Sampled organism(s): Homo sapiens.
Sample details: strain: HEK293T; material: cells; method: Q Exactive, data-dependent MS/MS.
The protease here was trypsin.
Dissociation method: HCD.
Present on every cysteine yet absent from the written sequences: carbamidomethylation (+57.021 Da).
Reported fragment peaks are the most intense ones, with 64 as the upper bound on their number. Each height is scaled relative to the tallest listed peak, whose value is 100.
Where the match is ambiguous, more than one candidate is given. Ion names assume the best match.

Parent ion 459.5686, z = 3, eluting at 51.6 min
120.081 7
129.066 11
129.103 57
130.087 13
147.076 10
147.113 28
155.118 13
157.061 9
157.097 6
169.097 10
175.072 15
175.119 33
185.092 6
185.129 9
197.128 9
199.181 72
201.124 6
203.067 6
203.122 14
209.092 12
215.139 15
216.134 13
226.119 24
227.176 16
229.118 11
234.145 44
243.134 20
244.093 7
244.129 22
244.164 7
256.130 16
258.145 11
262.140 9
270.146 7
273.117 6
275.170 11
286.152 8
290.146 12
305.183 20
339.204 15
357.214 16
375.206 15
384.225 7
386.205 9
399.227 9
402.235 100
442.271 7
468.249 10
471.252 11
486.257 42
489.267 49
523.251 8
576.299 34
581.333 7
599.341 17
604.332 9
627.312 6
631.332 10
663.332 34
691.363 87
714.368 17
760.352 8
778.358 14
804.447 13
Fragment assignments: 147.113 y(1); 234.145 y(2); 305.183 y(3); 402.235 y(4); 489.267 y(5); 576.299 y(6); 663.332 y(7); 778.358 y(8); 631.332 y(12) 2+; 244.129 b(2); 357.214 b(3); 486.257 b(4); 599.341 b(5); 714.368 b(6); 129.103 y(1)-H2O; 130.087 y(1)-NH3; 384.225 y(4)-H2O; 760.352 y(8)-H2O; 226.119 b(2)-H2O; 339.204 b(3)-H2O; 468.249 b(4)-H2O; 581.333 b(5)-H2O; 216.134 a(2); 147.076 int. SS-CO; 157.061 int. SS-H2O; 157.097 int. SP-CO; 169.097 int. PA; 175.072 int. SS; 185.092 int. SP; 201.124 int. LD-CO; 203.067 int. DS; 215.139 int. IE-CO; 229.118 int. LD; 243.134 int. IE; 256.130 int. SPA
Putative peptide: DKIELDSSSPASK, probability 99%
Elemental formula: C57H97N15O24
Monoisotopic mass: 1375.6831 Da
Precursor mass error: +0.6 ppm
Intensity explained: 62%
Source protein: Cyclin-dependent kinase 2-interacting protein (CINP, Q9BW66)
Residues: 62-74
Protein's organism: Homo sapiens
Neutral mass: 1375.684 Da
Stretches of unproven order: none